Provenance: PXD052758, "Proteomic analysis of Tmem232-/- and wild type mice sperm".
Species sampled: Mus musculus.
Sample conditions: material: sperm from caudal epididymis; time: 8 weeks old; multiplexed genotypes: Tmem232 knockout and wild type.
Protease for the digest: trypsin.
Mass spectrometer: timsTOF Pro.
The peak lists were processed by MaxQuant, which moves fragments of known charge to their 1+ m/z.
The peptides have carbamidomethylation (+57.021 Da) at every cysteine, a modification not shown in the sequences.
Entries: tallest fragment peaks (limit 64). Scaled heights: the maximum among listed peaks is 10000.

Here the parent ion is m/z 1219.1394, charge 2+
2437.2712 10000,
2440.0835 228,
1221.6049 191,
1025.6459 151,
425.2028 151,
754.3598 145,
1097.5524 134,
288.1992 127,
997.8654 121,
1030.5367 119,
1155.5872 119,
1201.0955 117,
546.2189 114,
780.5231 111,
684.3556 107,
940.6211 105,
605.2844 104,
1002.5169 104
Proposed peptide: KLLAQLLGTSEEDSVVDTIYDK - tentative, 60%
Measured neutral mass: 2436.264 Da
Assignments:
mz,ion
425.2028,y3
754.3598,y6
780.5231,b7
1025.6459,b10
2437.2712,precursor